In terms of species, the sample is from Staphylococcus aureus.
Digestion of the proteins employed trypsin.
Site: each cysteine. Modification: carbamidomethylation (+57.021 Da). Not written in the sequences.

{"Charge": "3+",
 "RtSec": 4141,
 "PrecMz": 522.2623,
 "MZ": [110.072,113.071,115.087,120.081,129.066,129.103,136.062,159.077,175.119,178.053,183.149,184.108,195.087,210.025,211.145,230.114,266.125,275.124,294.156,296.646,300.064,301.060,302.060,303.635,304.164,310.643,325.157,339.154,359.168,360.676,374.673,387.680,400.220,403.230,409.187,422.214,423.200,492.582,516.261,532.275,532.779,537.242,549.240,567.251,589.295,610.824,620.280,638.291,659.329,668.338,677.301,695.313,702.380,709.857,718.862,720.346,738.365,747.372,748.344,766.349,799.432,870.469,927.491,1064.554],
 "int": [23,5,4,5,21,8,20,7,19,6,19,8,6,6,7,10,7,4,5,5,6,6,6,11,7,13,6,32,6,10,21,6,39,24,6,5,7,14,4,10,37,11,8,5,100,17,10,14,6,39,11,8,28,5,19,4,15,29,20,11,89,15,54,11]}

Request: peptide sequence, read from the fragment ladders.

Precursor at m/z 522.2623 and 3+, hence neutral mass 1563.765 Da.

The y ladder begins at 19.018 (water plus a proton) and is read from the C-terminus:
y1 175.119: +156.101 = R
y2 304.164: +129.045 = E
y3 403.230: +99.066 = V
y4 532.275: +129.045 = E
y5 589.295: +57.020 = G
y6 702.380: +113.085 = L/I
y7 799.432: +97.052 = P
y8 870.469: +71.037 = A
y9 927.491: +57.022 = G
y10 1064.554: +137.063 = H
Remainder from the last y ion to MH+: 500.22 = a stretch that the mass alone does not identify

b series, N-terminal end first, starting from the mass of a proton (1.007):
b 129.066: +128.059 = a gap that could be Q, or A + G
b 230.114: +101.048 = T
b 638.291: +408.177 = a stretch that the mass alone does not identify
b 695.313: +57.022 = G
b 766.349: +71.036 = A

Between the cleavages of b 230.114 and y 1064.554, by the precursor mass: 271.11 = a gap that could be D + R

Together the steps give [128.059 Da]T[271.11 Da]HGAPLGEVER, with each open stretch written as its mass. Read L as L or I.

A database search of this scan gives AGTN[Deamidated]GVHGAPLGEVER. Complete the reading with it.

128.059 Da is AG, whose residues add up to 128.059.
271.11 Da is N[Deamidated]GV, whose residues add up to 271.117.
The peptide's calculated mass is 1563.764 Da.

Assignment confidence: 99%
Ion assignments: 589.295 y5; 799.432 y7; 927.491 y9; 668.338 y13(2+); 400.220 y7(2+); 532.779 y10(2+); 339.154 b8-H2O(2+); 747.372 y15(2+); 702.380 y6; 403.230 y3; 110.072 imm H; 129.066 b2; 374.673 b9-H2O(2+); 748.344 b9-H2O; 183.149 internal PL-CO; 175.119 y1; 718.862 y14(2+); 610.824 y12(2+); 870.469 y8; 738.365 y15-H2O(2+); 638.291 b7; 310.643 b7-H2O(2+); 677.301 b8-H2O; 766.349 b9; 1064.554 y10; 620.280 b7-H2O; 230.114 b3; 532.275 y4; 695.313 b8; 266.125 internal HGA; 159.077 internal GT; 304.164 y2; 211.145 internal PL; 423.200 b10-H2O(2+); 409.187 internal N[Deamidated]GVH; 659.329 y13-H2O(2+); 195.087 internal HG; 294.156 internal GVH; 709.857 y14-H2O(2+); 516.261 parent-H2O(3+)